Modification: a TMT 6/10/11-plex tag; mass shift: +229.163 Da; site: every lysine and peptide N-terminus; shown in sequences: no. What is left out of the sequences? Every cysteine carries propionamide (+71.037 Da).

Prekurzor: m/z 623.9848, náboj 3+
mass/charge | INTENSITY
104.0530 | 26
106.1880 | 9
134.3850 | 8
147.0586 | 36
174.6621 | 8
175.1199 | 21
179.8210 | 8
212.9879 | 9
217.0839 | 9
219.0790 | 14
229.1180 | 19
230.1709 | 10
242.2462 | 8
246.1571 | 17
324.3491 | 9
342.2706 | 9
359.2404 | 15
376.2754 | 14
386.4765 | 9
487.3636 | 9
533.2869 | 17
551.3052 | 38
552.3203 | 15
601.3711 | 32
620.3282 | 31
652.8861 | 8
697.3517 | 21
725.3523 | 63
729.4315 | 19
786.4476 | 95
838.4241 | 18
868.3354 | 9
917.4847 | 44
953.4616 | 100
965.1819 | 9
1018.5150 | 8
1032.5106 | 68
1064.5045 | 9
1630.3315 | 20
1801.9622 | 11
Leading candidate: FSSCIDMGQELLAR - 0.99
Elemental formula: C77[13C]4H133N20[15N]O25S2; Monoisotopic mass: 1868.9327 Da; Precursor error: -0.1 ppm; Protein: Spectrin beta chain (Sptbn2, Q68FG2); Species: Mus musculus; Precursor neutral mass: 1868.933 Da; Stretches of unproven order: F1-S3, E10-L11
Fragment matches: 104.0530 [imm M], 175.1199 [y1], 229.1180 [int ID], 230.1709 [cleaved tag], 246.1571 [y2], 359.2404 [y3], 533.2869 [b3-H2O], 551.3052 [b3], 601.3711 [y5], 697.3517 [a4], 725.3523 [b4], 729.4315 [y6], 786.4476 [y7], 838.4241 [b5], 917.4847 [y8], 953.4616 [b6], 1032.5106 [y9]

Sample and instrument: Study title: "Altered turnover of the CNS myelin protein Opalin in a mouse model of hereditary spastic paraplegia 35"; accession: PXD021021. In terms of species, the sample is from Mus musculus. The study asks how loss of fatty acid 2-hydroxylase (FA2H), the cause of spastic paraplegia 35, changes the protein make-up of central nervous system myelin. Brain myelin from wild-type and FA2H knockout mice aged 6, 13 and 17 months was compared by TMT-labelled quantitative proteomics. Recorded for this sample: material: brain myelin; mixed conditions: wild type and FA2H knockout at 6, 13 and 17 months. Proteolytic enzyme: trypsin. Instrument used: LTQ Orbitrap Velos. Where isotope peaks gave a fragment's charge, it was converted to its singly charged m/z.